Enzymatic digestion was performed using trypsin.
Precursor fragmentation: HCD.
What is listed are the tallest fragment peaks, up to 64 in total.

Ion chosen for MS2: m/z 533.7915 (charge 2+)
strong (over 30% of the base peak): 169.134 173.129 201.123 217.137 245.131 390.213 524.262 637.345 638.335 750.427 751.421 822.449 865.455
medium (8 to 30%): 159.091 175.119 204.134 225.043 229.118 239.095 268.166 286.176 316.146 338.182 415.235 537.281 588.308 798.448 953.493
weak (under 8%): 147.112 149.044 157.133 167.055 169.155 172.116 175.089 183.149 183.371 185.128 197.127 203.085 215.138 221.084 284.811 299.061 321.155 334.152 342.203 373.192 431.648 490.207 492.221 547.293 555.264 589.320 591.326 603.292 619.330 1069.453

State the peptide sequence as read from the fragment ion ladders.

Precursor (2+) at m/z 533.7915: neutral mass 1065.568 Da.

y ladder from the C-terminus, baseline water + proton = 19.018:
y1 147.112: +128.094 = K
y2 204.134: +57.022 = G
y3 390.213: +186.079 = W
y4 537.281: +147.068 = F
y5 638.335: +101.054 = T
y7 822.449: +184.114 = a gap consistent with A + L/I
y8 953.493: +131.044 = M
From the last y ion to the intact peptide (MH+): 113.08 = L/I

Together the steps give LM<gap 184.114>TFWGK, with each open stretch written as its mass. Each L may be isoleucine.

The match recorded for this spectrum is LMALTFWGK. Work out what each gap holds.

The gap of 184.114 is AL, calculated 184.121.
The peptide's calculated mass is 1065.568 Da.

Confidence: almost certain
Interpreted peaks: 147.112 [y1] | 204.134 [y2] | 390.213 [y3] | 537.281 [y4] | 638.335 [y5] | 822.449 [y7] | 953.493 [y8] | 245.131 [b2] | 217.137 [a2] | 268.166 [internal ALT-H2O] | 286.176 [internal ALT] | 492.221 [internal TFWG] | 159.091 [Imm-W]